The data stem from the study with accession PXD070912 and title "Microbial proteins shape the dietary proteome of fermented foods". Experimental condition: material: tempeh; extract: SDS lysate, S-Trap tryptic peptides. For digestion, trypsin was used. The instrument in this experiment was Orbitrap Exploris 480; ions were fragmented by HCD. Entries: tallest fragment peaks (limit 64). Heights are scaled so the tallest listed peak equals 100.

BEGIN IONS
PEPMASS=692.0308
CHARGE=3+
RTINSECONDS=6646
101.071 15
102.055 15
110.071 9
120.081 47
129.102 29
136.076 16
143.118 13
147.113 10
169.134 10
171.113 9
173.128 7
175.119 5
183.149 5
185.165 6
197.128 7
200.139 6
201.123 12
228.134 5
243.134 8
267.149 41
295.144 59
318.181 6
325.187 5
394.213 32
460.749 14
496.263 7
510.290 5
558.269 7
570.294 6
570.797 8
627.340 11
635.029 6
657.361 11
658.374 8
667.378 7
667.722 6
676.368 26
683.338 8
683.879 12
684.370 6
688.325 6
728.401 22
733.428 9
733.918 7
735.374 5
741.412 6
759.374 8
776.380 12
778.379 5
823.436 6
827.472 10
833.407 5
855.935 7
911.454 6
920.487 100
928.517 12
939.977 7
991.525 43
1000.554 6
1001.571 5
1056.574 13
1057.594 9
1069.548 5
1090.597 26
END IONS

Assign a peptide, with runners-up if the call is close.
#1 AVC[Carbamidomethyl]NLFALEGATVAFTYVK	0.99

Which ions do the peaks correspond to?
147.113	y(1)
510.290	y(4)
657.361	y(5)
728.401	y(6)
827.472	y(7)
928.517	y(8)
1056.574	y(10)
171.113	b(2)
558.269	b(5)
776.380	b(7)
129.102	y(1)-H2O
676.368	y(13)-H2O²⁺
688.325	b(6)-NH3
143.118	a(2)
318.181	internal VAF
102.055	immonium E
120.081	immonium F
136.076	immonium Y

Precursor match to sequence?
Referenced to the computed m/z of 692.0274, the error is +4.9 ppm.